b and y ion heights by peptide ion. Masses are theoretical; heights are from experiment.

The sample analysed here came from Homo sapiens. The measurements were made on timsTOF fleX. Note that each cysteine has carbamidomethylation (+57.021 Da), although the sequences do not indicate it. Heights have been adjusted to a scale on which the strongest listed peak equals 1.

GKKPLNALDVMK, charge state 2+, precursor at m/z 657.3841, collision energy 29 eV
314.219; 0.898 <b3+> | 377.222; 0.643 <y3+> | 492.249; 1.000 <y4+> | 605.333; 0.745 <y5+> | 676.370; 0.725 <y6+>
709.436; 0.255 <b7+> | 790.413; 0.388 <y7+> | 1000.550; 0.867 <y9+> | 1036.615; 0.449 <b10+> | 1128.645; 0.204 <y10+>

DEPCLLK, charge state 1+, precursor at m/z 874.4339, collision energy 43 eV
502.160; 0.820 <b4+> | 615.244; 0.539 <b5+> | 630.364; 1.000 <y5+> | 728.328; 0.974 <b6+> | 759.407; 0.539 <y6+>

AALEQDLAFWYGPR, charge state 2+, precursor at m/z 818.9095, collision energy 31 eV
329.193; 0.634 <y3+> | 385.208; 1.000 <b4+> | 492.257; 0.693 <y4+> | 513.267; 0.762 <b5+> | 678.336; 0.861 <y5+>
741.378; 0.664 <b7+> | 812.415; 0.366 <b8+> | 825.404; 0.297 <y6+> | 896.441; 0.683 <y7+> | 959.483; 0.396 <b9+>
1009.525; 0.386 <y8+> | 1124.552; 0.505 <y9+> | 1145.563; 0.683 <b10+> | 1252.611; 0.574 <y10+>